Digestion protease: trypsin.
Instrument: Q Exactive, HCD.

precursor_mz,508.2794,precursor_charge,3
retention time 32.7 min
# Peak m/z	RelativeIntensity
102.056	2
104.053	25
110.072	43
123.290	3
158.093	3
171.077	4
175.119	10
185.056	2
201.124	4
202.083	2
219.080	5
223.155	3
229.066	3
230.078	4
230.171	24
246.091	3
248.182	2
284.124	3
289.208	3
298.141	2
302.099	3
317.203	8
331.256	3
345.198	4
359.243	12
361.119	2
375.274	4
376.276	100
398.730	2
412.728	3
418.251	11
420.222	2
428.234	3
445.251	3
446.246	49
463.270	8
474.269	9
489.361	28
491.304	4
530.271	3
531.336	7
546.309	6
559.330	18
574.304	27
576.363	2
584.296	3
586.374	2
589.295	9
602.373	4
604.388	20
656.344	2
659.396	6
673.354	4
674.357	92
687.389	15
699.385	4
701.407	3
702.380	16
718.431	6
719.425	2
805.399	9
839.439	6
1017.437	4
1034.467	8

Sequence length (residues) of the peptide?
A total of 9 residues.

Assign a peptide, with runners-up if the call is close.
{"(tmt)-SEIDMNDIK(tmt)": "99%"}

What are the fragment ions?
imm E 102.056
imm M 104.053
internal-ND-28 202.083
internal-ND 230.078
cleaved tag 230.171
internal-MN 246.091
a_1 289.208
b_1 317.203
internal-DMN 361.119
y_1 376.276
a_2 418.251
b_2-18 428.234
b_2 446.246
y_2 489.361
a_3 531.336
b_3 559.330
y_3-18 586.374
y_3 604.388
b_4-18 656.344
b_4 674.357
y_4-17 701.407
y_4 718.431
b_5 805.399
b_7-17 1017.437
b_7 1034.467
Probable second peptide in the scan: (tmt)-DTQIHLDDALR/3 at m/z 509.28, with y_1 175.119, y_3 359.243, y_4 474.269, b_3 574.304, y_5 589.295, b_4 687.389, y_6 702.380, y_7 839.439